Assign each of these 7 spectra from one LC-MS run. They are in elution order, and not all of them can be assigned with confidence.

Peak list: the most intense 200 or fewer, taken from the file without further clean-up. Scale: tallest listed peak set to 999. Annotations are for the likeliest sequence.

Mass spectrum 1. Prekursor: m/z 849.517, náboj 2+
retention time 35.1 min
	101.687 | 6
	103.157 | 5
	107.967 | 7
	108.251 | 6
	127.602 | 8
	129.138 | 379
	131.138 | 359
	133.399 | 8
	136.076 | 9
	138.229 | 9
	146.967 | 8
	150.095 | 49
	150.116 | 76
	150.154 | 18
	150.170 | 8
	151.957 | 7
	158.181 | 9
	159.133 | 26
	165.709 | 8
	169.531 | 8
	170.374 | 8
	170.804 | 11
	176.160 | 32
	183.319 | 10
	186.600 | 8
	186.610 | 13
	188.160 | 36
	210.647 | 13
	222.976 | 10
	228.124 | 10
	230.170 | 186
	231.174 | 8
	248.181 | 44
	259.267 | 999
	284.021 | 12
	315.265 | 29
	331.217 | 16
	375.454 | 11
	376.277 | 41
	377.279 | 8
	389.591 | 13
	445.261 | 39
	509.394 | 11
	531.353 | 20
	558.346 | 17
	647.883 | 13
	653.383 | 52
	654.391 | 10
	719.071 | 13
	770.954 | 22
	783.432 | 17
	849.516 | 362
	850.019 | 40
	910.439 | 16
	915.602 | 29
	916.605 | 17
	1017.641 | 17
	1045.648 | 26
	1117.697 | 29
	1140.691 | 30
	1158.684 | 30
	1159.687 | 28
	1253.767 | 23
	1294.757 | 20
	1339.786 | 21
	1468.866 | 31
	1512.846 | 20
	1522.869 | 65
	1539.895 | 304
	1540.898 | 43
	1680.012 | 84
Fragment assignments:
129.138: reporter ion
131.138: reporter ion
230.170: whole tag
653.383: y3
376.277: y1
445.261: b2
1158.684: b6
915.602: b4
1159.687: b6 13C
916.605: b4 13C
558.346: b3
331.217: b1
654.391: y3 13C
136.076: imm(Y)
377.279: y1 13C
231.174: whole tag 13C
Potential peptides:
1. (tmt)-TNIK(tmt)ENYK(tmt) as its M+1 isotope (good)
Modifications: a TMT 6/10/11-plex tag on the N-terminus, a TMT 6/10/11-plex tag on K4 and a TMT 6/10/11-plex tag on K8 | Backbone bonds with an ion: 7 of 7 | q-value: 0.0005 | Source protein: Stage V sporulation protein AC (spoVAC, P40868) | Neutral mass: 1697.019 Da (M+1 peak)

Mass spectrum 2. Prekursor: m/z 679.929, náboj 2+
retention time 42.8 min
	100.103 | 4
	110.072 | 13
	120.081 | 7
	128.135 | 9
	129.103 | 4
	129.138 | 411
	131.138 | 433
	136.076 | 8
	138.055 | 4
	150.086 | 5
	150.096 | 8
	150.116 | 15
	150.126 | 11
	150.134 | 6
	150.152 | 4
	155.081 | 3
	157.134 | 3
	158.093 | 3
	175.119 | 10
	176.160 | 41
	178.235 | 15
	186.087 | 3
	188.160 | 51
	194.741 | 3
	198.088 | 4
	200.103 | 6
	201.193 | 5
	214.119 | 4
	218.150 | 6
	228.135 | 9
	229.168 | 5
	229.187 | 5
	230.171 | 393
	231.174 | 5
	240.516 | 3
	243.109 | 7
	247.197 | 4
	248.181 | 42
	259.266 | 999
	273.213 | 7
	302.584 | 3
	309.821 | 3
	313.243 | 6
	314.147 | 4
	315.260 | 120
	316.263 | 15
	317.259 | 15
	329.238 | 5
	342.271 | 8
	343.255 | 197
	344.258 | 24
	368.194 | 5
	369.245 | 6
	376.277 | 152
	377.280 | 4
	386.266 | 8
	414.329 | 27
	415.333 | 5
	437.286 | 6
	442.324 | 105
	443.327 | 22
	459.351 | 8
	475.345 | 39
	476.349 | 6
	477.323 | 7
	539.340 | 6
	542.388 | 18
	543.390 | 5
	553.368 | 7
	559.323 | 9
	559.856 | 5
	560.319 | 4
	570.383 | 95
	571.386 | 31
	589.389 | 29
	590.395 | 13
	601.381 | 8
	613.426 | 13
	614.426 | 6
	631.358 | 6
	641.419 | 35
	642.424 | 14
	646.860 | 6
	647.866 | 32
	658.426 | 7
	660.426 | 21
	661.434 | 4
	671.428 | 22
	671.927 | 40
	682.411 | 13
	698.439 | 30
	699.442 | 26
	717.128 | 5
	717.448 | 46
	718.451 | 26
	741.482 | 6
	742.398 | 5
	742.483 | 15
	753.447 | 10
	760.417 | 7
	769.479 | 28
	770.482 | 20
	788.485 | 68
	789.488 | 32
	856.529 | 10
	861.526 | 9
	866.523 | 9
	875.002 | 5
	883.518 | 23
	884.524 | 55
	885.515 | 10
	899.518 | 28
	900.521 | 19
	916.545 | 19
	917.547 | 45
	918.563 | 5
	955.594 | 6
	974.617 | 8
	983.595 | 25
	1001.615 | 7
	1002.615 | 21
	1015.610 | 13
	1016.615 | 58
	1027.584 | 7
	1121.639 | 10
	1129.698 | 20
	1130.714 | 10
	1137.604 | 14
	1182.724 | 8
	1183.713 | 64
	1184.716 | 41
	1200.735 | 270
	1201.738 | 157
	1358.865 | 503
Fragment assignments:
131.138: reporter ion
129.138: reporter ion
230.171: whole tag
343.255: b1
376.277: y1
315.260: a1
442.324: b2
570.383: b3
788.485: y6
1016.615: y8 13C
884.524: b7 13C
717.448: y5
917.547: y7 13C
475.345: y2
641.419: b4
789.488: y6 13C
571.386: b3 13C
698.439: b5
589.389: y3
769.479: b6
899.518: y7-NH3
414.329: a2
699.442: b5 13C
718.451: y5 13C
344.258: b1 13C
883.518: b7
443.327: b2 13C
660.426: y4
770.482: b6 13C
916.545: y7
900.521: y7-NH3 13C
542.388: a3
316.263: a1 13C
742.483: a6 13C
642.424: b4 13C
590.395: y3 13C
1015.610: y8
613.426: a4
128.135: reporter ion
243.109: int. GAN
200.103: int. AGA
476.349: y2 13C
741.482: a6
614.426: a4 13C
415.333: a2 13C
543.390: a3 13C
231.174: whole tag 13C
661.434: y4 13C
314.147: int. AGAN
377.280: y1 13C
Potential peptides:
1. (tmt)-LVQAGANVK(tmt) as its M+1 isotope (firm)
Modifications: a TMT 6/10/11-plex tag on the N-terminus and a TMT 6/10/11-plex tag on K9 | Backbone bonds with an ion: 8 of 8 | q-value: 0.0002 | Source protein: Coenzyme A biosynthesis bifunctional protein CoaBC (coaBC, O35033) | Neutral mass: 1357.843 Da (M+1 peak)

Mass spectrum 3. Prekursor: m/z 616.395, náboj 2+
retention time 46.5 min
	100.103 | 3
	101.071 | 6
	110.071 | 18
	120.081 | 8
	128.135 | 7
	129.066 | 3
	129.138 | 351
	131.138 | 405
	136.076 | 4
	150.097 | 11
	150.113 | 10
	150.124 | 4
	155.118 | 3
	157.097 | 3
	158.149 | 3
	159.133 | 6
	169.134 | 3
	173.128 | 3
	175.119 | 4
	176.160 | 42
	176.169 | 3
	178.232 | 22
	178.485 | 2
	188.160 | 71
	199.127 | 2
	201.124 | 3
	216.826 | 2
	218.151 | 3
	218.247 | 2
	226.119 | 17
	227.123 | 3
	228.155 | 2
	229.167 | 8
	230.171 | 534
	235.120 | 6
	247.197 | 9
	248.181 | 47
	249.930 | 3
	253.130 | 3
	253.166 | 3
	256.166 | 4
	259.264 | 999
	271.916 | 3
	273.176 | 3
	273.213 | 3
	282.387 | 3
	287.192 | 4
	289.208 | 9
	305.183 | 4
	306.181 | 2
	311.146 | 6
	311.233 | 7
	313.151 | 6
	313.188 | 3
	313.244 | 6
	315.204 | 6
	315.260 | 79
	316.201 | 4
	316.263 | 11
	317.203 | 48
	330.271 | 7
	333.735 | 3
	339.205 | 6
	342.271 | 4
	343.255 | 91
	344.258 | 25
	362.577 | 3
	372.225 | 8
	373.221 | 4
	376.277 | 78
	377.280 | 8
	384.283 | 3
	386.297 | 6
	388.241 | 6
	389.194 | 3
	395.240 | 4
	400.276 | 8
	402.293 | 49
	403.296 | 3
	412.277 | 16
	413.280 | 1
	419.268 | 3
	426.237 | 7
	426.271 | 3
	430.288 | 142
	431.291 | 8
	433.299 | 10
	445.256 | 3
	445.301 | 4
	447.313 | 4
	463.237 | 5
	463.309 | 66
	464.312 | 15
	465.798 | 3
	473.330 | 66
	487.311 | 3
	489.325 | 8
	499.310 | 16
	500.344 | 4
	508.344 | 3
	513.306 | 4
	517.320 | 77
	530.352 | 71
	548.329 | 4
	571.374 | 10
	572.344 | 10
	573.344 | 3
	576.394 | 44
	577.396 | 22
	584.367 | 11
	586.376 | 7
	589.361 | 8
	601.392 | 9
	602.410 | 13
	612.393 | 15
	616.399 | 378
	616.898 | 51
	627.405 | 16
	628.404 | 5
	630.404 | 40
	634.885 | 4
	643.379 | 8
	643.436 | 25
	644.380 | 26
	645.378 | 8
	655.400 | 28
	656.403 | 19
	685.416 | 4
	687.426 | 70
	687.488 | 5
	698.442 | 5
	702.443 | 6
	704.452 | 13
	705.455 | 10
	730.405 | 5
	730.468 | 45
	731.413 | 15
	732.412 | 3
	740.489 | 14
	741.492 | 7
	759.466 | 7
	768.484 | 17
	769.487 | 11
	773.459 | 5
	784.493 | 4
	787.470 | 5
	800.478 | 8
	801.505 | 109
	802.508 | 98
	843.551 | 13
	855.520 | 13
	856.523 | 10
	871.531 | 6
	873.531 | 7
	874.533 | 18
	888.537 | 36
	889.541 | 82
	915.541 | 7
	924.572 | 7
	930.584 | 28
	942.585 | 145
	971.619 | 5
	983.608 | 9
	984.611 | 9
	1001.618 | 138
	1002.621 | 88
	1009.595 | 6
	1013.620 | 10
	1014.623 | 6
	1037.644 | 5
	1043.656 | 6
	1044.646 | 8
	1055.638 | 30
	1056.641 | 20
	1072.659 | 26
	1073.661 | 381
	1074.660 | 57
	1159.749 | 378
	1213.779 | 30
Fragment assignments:
230.171: whole tag
131.138: reporter ion
129.138: reporter ion
430.288: b2
801.505: y5
802.508: y5 13C
343.255: b1
889.541: y6 13C
315.260: a1
376.277: y1
687.426: y4-NH3
463.309: y2
402.293: a2
576.394: y3
888.537: y6
655.400: b4
344.258: b1 13C
577.396: y3 13C
656.403: b4 13C
768.484: b5
627.405: a4
412.277: b2-H2O
464.312: y2 13C
740.489: a5
704.452: y4
855.520: b6
316.263: a1 13C
769.487: b5 13C
856.523: b6 13C
705.455: y4 13C
431.291: b2 13C
377.280: y1 13C
741.492: a5 13C
128.135: reporter ion
101.071: imm(Q)
628.404: a4 13C
445.301: y2-H2O
403.296: a2 13C
413.280: b2-H2O 13C
Potential peptides:
1. (tmt)-LSPQLSK(tmt) as its M+1 isotope (firm)
Modifications: a TMT 6/10/11-plex tag on the N-terminus and a TMT 6/10/11-plex tag on K7 | Backbone bonds with an ion: 6 of 6 | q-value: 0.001 | Source protein: Cyclic-di-AMP phosphodiesterase PgpH (pgpH, P46344) | Neutral mass: 1230.775 Da (M+1 peak)

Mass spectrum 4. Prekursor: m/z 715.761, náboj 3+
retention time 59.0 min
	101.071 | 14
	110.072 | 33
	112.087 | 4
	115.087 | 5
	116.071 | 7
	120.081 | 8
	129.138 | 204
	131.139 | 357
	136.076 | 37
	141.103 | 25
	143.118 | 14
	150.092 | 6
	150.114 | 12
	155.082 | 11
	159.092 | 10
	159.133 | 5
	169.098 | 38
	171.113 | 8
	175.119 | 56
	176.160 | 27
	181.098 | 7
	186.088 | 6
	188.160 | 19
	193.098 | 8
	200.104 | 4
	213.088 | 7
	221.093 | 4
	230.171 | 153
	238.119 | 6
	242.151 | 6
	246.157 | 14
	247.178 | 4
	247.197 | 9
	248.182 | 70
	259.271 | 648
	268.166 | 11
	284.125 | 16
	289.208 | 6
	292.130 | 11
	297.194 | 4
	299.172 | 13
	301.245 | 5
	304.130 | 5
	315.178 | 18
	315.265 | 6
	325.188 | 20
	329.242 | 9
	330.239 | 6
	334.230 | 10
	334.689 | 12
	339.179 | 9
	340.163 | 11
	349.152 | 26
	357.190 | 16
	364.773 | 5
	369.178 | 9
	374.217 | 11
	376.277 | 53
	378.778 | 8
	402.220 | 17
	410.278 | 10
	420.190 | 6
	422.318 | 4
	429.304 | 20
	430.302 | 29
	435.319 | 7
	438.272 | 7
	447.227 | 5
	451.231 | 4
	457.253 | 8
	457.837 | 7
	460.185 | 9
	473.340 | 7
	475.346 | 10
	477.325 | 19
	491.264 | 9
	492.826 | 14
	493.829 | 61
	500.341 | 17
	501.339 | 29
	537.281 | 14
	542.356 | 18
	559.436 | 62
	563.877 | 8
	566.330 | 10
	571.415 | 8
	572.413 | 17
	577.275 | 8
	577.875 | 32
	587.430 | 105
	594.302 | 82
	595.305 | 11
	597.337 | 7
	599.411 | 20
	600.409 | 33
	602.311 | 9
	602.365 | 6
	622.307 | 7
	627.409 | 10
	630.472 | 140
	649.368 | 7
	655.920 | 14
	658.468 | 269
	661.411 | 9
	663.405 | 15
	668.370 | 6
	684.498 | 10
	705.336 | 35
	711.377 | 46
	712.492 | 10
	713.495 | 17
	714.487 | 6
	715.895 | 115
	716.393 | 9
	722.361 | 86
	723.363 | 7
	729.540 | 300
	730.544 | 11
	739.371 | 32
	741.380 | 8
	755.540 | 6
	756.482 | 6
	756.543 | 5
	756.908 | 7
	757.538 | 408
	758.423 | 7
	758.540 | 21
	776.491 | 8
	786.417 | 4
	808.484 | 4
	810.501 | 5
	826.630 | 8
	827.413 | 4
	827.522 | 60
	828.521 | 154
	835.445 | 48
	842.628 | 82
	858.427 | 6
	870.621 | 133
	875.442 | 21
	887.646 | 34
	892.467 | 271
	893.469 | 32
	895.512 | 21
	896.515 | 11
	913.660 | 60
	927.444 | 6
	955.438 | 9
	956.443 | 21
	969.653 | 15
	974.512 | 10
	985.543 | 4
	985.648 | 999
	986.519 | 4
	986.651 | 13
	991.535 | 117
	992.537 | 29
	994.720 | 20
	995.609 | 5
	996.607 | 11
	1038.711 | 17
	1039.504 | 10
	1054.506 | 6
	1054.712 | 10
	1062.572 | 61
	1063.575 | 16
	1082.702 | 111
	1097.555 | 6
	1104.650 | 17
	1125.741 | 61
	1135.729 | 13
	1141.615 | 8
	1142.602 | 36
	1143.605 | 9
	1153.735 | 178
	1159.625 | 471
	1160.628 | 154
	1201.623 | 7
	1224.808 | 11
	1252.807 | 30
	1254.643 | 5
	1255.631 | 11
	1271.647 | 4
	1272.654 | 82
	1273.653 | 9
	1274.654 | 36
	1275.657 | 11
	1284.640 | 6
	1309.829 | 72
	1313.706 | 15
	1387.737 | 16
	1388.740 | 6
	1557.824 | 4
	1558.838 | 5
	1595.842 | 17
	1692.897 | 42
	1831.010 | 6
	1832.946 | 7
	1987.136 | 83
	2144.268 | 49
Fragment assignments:
985.648: b5
1159.625: y11
757.538: b3
131.139: reporter ion
729.540: a3
892.467: y8
658.468: b2
129.138: reporter ion
1153.735: b7
1160.628: y11 13C
230.171: whole tag
630.472: a2
870.621: b4
991.535: y9
1082.702: b6
587.430: b1
722.361: y6
842.628: a4
594.302: y5
1309.829: b9
559.436: a1
1125.741: a7
1062.572: y10
175.119: y1
2144.268: parent
835.445: y7
169.098: int. PA
136.076: imm(Y)
1142.602: y11-NH3
1274.654: y12
705.336: y6-NH3
893.469: y8 13C
1252.807: b8
992.537: y9 13C
349.152: int. QGY
141.103: int. PA-CO
758.540: b3 13C
875.442: y8-NH3
325.188: int. PAVG
1063.575: y10 13C
357.190: y3-NH3
1387.737: y13
284.125: int. DPA
143.118: int. AV-CO
537.281: y4
101.071: imm(Q)
246.157: y2
299.172: int. GLQ
986.651: b5 13C
1135.729: b7-H2O
292.130: int. YQ
730.544: a3 13C
1275.657: y12 13C
595.305: y5 13C
1224.808: a8
268.166: int. PAV
374.217: y3
1054.712: a6
566.330: int. PAVGLQ
974.512: y9-NH3
1143.605: y11-NH3 13C
171.113: int. AV
577.275: y5-NH3
193.098: int. GY-CO
723.363: y6 13C
213.088: int. DP
438.272: int. PAVGL
420.190: int. GYQA
1388.740: y13 13C
242.151: int. LQ
186.088: int. QG
112.087: imm(R-NH3)
200.104: int. QA
221.093: int. GY
Potential peptides:
1. (tmt)-K(tmt)AVIDPAVGLQGYQAR as its M+1 isotope (firm)
Modifications: a TMT 6/10/11-plex tag on the N-terminus and a TMT 6/10/11-plex tag on K1 | Backbone bonds with an ion: 15 of 15 | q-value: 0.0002 | Source protein: Succinate--CoA ligase [ADP-forming] subunit beta (sucC, P80886) | Neutral mass: 2144.261 Da (M+1 peak)

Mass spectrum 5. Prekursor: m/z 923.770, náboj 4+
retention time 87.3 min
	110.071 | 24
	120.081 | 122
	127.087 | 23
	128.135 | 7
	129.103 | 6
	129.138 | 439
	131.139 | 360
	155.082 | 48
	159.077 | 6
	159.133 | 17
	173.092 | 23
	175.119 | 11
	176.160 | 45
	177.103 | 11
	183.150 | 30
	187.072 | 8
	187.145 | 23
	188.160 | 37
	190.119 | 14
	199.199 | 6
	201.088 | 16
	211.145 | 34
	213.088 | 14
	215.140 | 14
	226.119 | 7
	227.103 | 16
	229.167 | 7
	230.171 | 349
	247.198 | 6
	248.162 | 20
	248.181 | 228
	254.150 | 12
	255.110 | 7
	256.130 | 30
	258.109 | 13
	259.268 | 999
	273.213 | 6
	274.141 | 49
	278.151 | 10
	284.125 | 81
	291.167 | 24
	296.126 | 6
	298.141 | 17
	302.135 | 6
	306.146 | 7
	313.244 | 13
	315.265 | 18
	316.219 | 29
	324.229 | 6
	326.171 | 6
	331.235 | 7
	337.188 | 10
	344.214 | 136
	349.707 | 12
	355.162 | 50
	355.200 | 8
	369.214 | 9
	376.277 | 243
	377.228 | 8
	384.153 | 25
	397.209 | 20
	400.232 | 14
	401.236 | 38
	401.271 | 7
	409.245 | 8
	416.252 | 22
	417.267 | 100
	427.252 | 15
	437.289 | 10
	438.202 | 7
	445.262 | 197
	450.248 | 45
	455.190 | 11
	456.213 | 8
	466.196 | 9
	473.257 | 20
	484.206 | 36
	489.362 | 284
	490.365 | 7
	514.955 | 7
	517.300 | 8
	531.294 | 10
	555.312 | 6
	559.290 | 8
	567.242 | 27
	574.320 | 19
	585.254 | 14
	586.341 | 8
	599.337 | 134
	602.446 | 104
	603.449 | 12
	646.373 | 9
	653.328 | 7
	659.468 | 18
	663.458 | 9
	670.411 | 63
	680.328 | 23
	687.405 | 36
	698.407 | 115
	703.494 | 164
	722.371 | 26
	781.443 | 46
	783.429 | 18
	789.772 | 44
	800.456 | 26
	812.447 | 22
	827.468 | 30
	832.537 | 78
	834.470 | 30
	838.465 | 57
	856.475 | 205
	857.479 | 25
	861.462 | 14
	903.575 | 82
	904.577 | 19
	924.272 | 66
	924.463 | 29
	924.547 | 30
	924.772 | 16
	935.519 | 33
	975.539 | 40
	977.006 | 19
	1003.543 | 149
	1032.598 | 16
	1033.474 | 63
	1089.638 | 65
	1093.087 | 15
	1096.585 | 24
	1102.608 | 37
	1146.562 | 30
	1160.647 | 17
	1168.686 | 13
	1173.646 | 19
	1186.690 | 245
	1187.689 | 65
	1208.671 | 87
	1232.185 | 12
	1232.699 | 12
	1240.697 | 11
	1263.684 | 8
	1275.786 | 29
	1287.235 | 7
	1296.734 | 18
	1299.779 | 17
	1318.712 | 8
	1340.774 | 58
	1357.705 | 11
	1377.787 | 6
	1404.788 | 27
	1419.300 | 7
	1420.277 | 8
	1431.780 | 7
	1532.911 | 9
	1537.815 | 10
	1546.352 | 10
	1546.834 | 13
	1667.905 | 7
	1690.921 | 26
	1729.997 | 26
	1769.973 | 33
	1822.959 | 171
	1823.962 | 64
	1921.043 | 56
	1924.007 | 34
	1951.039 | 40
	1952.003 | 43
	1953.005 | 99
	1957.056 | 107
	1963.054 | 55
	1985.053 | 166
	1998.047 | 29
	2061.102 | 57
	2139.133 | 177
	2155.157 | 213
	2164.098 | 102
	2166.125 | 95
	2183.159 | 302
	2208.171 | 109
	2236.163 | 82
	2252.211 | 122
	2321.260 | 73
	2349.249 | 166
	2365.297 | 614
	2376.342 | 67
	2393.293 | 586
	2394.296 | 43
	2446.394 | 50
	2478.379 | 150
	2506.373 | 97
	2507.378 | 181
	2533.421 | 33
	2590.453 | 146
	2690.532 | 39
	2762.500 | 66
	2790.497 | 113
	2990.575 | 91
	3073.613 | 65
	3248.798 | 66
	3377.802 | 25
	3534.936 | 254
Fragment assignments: nothing assigned
Potential peptides: not identified
Neutral mass: 3691.051 Da

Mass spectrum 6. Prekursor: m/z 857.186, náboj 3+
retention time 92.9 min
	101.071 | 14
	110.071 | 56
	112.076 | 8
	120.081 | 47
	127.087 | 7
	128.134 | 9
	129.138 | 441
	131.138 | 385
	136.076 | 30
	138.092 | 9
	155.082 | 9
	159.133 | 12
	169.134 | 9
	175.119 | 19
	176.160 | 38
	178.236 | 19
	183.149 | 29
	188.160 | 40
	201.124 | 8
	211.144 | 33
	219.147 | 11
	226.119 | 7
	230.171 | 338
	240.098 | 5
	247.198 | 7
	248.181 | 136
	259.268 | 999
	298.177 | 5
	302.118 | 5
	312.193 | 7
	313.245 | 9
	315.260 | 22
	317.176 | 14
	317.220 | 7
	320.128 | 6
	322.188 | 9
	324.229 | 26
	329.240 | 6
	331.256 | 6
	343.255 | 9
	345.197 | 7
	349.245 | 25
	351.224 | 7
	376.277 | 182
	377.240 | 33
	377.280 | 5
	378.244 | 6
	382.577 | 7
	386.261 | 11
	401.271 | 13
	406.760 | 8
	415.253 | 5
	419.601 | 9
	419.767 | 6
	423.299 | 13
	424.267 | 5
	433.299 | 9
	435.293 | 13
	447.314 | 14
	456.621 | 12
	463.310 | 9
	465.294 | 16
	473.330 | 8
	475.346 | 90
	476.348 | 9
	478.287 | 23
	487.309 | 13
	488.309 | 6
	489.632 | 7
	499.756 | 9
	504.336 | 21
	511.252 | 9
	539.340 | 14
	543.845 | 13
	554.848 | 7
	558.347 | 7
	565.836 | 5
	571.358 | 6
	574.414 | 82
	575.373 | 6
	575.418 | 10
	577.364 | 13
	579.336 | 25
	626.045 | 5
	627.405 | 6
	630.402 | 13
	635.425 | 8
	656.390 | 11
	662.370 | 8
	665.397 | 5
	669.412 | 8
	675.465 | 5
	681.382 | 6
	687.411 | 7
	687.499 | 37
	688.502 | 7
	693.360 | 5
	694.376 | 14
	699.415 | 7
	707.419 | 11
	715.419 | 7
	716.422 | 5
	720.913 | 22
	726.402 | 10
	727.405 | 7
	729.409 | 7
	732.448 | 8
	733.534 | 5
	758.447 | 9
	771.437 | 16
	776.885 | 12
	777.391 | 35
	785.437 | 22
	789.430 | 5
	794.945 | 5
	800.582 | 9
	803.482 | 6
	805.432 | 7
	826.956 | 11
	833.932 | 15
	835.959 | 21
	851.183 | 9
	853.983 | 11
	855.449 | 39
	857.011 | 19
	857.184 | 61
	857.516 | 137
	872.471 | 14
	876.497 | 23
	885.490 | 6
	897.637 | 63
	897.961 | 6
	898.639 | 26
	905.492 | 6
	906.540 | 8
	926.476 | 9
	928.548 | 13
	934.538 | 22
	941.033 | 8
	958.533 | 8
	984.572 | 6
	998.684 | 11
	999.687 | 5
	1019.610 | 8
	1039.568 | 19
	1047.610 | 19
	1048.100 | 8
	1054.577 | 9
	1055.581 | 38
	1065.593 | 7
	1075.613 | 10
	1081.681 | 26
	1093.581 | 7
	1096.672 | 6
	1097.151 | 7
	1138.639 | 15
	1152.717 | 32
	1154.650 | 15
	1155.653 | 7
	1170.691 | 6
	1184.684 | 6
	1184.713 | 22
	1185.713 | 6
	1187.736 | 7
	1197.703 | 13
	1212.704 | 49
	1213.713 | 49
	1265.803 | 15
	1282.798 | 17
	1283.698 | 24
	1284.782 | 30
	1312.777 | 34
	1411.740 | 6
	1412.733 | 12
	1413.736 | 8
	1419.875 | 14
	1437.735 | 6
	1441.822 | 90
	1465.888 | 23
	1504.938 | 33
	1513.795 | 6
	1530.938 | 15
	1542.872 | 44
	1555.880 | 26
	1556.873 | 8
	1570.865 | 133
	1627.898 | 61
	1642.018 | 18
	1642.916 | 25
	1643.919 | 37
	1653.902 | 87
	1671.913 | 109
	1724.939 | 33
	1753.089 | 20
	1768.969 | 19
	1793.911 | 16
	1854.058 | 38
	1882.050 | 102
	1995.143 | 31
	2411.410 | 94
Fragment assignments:
129.138: reporter ion
131.138: reporter ion
230.171: whole tag
376.277: y1
475.346: y2
574.414: y3
897.637: y6
1213.713: b6 13C
1212.704: b6
120.081: imm(F)
855.449: b5
687.499: y4
377.240: b1
898.639: y6 13C
324.229: int. PLI
579.336: b3
349.245: a1
478.287: b2
720.913: b8^2+
785.437: b9^2+
1184.713: a6
835.959: b10^2+
423.299: int. PLIV
656.390: b7^2+
998.684: y7
826.956: b10-H2O^2+
726.402: b4
575.418: y3 13C
800.582: y5
476.348: y2 13C
128.134: reporter ion
669.412: y10-H2O^2+
941.033: b12^2+
727.405: b4 13C
312.193: int. TPL
688.502: y4 13C
715.419: int. EK(tmt)VE
378.244: b1 13C
1185.713: a6 13C
716.422: int. EK(tmt)VE 13C
999.687: y7 13C
377.280: y1 13C
Potential peptides:
1. (tmt)-FTTFEK(tmt)VEETPLIVVK(tmt) as its M+2 isotope (firm)
Modifications: a TMT 6/10/11-plex tag on the N-terminus, a TMT 6/10/11-plex tag on K6 and a TMT 6/10/11-plex tag on K16 | Backbone bonds with an ion: 15 of 15 | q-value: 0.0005 | Source protein: Transcriptional repressor NrdR (nrdR, Q45549) | Neutral mass: 2568.536 Da (M+2 peak)

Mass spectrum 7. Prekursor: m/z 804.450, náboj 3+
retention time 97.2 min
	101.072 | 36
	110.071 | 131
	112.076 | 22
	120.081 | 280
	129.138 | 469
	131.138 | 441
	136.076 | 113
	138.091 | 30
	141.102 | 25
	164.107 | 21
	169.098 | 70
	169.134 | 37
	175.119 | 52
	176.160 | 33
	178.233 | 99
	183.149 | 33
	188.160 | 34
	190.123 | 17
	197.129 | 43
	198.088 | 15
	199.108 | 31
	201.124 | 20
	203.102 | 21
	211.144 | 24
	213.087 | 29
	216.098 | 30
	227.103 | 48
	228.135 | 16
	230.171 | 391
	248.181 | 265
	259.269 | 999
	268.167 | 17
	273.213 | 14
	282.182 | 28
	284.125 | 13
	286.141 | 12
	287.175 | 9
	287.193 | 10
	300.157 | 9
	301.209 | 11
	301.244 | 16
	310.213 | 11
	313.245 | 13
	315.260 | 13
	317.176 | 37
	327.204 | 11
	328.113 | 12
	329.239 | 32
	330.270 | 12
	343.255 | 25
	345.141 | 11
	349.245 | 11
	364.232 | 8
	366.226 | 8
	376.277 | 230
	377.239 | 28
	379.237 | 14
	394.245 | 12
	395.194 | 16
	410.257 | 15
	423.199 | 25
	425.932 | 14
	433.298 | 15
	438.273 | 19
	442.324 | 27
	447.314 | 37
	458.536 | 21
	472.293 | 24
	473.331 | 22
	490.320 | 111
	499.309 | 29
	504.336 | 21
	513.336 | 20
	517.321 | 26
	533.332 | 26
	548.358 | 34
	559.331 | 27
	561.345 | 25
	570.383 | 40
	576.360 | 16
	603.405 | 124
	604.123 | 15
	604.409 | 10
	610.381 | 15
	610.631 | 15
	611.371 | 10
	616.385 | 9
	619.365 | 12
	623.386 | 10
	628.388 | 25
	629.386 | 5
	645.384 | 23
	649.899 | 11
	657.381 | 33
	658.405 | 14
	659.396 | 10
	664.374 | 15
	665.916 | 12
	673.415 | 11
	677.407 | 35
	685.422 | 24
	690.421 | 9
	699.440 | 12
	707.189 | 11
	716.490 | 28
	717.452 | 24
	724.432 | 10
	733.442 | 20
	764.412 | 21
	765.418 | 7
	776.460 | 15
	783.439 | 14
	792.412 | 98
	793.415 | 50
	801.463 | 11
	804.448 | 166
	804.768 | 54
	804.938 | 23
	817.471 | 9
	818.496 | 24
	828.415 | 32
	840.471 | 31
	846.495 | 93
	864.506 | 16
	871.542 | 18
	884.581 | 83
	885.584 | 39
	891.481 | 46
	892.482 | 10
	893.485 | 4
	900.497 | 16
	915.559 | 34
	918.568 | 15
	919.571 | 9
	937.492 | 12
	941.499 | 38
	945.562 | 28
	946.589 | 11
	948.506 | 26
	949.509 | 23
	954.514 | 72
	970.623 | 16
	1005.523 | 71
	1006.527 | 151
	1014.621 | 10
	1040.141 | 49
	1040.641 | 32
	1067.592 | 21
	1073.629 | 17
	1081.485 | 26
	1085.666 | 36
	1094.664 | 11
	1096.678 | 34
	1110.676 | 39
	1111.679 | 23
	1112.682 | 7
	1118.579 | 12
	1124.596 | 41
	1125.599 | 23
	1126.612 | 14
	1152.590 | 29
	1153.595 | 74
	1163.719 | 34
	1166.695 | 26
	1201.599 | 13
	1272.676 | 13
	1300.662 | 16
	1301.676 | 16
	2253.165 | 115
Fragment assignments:
129.138: reporter ion
131.138: reporter ion
230.171: whole tag
120.081: imm(F)
376.277: y1
1006.527: b8 13C
603.405: y3
490.320: y2
792.412: b5
884.581: y6
1153.595: b9 13C
1005.523: b8
793.415: b5 13C
891.481: b6
1124.596: a9
885.584: y6 13C
1110.676: y8
101.072: imm(Q)
1152.590: b9
716.490: y4
282.182: int. PAI
377.239: b1
948.506: b7
949.509: b7 13C
1125.599: a9 13C
1111.679: y8 13C
764.412: a5
395.194: int. PEPA
1126.612: a9 13C2
286.141: int. EVG
349.245: a1
604.409: y3 13C
892.482: b6 13C
1112.682: y8 13C2
765.418: a5 13C
893.485: b6 13C2
Potential peptides:
1. (tmt)-FQGTEVGGFFPEPAILNK(tmt) as its M+2 isotope (firm)
Modifications: a TMT 6/10/11-plex tag on the N-terminus and a TMT 6/10/11-plex tag on K18 | Backbone bonds with an ion: 12 of 17 | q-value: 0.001 | Source protein: Inosose dehydratase (iolE, P42416) | Neutral mass: 2410.328 Da (M+2 peak)

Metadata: The sample is from Bacillus subtilis PY79. The sample: strain: PY79; material: mature spores; extract: high pH reversed-phase peptide fraction; fraction: 6. Cleavage enzyme: trypsin. Measured on Orbitrap Fusion.